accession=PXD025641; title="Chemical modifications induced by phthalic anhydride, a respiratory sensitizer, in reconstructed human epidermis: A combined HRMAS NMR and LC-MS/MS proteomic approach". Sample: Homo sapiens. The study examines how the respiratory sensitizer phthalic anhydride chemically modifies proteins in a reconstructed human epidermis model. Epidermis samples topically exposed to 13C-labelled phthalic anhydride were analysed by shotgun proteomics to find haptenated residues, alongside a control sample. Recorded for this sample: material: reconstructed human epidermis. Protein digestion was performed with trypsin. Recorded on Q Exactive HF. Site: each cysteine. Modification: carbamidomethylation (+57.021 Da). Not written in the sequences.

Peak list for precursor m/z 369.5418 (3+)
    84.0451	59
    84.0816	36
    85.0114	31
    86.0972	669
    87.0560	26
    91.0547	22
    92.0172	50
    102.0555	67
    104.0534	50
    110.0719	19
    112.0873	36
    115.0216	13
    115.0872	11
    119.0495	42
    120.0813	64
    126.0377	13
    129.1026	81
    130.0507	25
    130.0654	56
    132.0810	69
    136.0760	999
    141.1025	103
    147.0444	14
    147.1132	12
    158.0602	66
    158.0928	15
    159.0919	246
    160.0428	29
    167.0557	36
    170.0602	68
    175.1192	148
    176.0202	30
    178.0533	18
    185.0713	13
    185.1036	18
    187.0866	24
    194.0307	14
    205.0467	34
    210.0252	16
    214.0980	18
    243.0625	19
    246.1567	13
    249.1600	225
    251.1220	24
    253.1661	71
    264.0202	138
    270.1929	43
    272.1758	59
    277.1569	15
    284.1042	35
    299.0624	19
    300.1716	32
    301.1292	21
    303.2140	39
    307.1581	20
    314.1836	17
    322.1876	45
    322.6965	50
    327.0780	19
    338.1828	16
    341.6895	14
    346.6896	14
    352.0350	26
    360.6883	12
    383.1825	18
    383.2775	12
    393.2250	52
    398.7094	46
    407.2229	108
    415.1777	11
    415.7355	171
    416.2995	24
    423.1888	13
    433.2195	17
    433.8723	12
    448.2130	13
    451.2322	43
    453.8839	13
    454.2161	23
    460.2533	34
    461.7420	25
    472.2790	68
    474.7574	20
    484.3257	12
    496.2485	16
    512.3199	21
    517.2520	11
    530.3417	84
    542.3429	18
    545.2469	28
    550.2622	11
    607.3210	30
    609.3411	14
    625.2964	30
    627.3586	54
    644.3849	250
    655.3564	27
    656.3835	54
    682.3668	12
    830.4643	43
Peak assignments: {"175.1192": "y1 +R", "303.2140": "y2 +K", "416.2995": "y3 +I", "530.3417": "y4 +N", "644.3849": "y5 +N", "322.6965": "y5 2+", "830.4643": "y6 +W", "415.7355": "y6 2+", "472.2790": "y7 2+ +L", "277.1569": "b2 +YL", "158.0928": "y1-NH3", "627.3586": "y5-NH3", "314.1836": "y5-NH3 2+", "407.2229": "y6-NH3 2+", "249.1600": "a2", "272.1758": "internal LW-CO", "300.1716": "internal LW", "301.1292": "internal WN", "84.0816": "Imm-K-NH3", "86.0972": "Imm-L/I", "87.0560": "Imm-N", "112.0873": "Imm-R-NH3", "136.0760": "Imm-Y", "159.0919": "Imm-W"}
Likeliest peptide: YLWNNIKR, probability 99%
Modified residues: none; Bond coverage: 7 of 7; From protein: Calpain small subunit 1 (CAPNS1, P04632); Position in protein: 166-173; Precursor neutral mass: 1105.604 Da; Order not shown by the fragments: none